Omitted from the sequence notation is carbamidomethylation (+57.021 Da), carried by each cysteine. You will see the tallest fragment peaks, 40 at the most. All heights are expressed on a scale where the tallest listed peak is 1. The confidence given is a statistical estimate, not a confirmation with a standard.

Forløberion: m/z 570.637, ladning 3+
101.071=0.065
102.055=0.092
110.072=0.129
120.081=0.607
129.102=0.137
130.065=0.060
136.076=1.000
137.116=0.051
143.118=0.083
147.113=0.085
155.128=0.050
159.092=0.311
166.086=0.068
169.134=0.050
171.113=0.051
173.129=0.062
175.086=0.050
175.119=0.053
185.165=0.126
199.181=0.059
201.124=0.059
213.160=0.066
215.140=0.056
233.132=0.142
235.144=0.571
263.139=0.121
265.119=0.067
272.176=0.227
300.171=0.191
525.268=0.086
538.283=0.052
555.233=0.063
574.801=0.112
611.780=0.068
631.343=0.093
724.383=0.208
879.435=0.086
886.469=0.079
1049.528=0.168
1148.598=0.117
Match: YVWLVYEQ[+0.9840]DRPLK
Match probability: 0.99
Formula: C82H120N18O22
Explained intensity: 65%
Backbone bonds with an ion: 6 of 12
Residues whose order the peaks leave open: Y1-V2, E7-L12
Peak annotations: immonium E (102.06) | y1-H2O (129.10) | immonium Y (136.08) | y1 (147.11) | immonium W (159.09) | int(LV-CO) (185.17) | int(LV) (213.16) | a2 (235.14) | b2 (263.14) | int(WL-CO) (272.18) | int(WL) (300.17) | y8++ (525.27) | y9++ (574.80) | y10++ (631.34) | y11++ (724.38) | y7 (886.47) | y8 (1049.53) | y9 (1148.60)

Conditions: The specimen is from Homo sapiens. Recorded for this sample: material: prostate tissue (FFPE); method: Super-SILAC spike-in, Q Exactive; extract: whole cell protein extract, FASP, SAX fractionated. The protease used was trypsin. Fragmentation mode: HCD.